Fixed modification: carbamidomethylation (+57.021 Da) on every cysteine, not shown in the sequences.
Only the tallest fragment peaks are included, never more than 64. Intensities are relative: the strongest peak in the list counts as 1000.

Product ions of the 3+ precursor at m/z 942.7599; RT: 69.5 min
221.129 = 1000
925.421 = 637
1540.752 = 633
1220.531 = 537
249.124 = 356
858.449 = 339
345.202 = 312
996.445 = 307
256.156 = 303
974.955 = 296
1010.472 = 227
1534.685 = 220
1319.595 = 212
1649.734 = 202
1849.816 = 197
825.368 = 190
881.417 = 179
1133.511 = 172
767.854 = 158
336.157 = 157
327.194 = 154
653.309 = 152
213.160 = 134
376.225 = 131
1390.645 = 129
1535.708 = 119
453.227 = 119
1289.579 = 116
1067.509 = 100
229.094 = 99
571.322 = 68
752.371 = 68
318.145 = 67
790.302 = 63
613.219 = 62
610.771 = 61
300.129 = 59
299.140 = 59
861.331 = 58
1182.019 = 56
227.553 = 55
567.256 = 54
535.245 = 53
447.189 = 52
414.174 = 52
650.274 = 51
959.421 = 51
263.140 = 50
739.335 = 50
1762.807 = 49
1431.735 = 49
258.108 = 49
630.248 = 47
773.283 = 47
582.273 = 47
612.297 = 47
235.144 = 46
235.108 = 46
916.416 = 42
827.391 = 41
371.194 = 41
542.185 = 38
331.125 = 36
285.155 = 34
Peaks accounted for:
453.227	y3 +FMR
582.273	y4 +E
653.309	y5 +A
752.371	y6 +V
881.417	y7 +E
996.445	y8 +D
1133.511	y9 +H
567.256	y9(2+)
1220.531	y10 +S
610.771	y10(2+)
1319.595	y11 +V
1390.645	y12 +A
739.335	y13(2+) +S
1534.685	y14 +G
767.854	y14(2+)
1649.734	y15 +D
825.368	y15(2+)
1762.807	y16 +I
1849.816	y17 +S
925.421	y17(2+)
974.955	y18(2+) +V
1010.472	y19(2+) +A
1067.509	y20(2+) +N
1289.579	y24(2+)
249.124	b2 +TF
336.157	b3 +S
916.416	y17-18(2+)
318.145	b3-18
447.189	b4-18
790.302	b7-17
861.331	b8-17
959.421	b9-18
221.129	a2
229.094	internal NN
235.108	internal FS
285.155	internal NAV
300.129	internal NNA
331.125	internal SEN
414.174	internal NNNA
Peptide candidates:
* TFSENNNAVSIDGSAVSHDEVAEFMR: high
PTMs: none
Theoretical neutral mass: 2825.2563 Da
Mass error: +0.6 ppm
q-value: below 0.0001
Source protein: PilN (pilN, Q306N5)
Neutral mass: 2825.258 Da

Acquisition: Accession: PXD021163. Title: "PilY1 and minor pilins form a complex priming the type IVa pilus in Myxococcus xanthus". The origin of the sample is Myxococcus xanthus DK 1622. Sample details: strain: DK1622 derivative. Proteins were subjected to digestion with trypsin. Spectra from Q Exactive.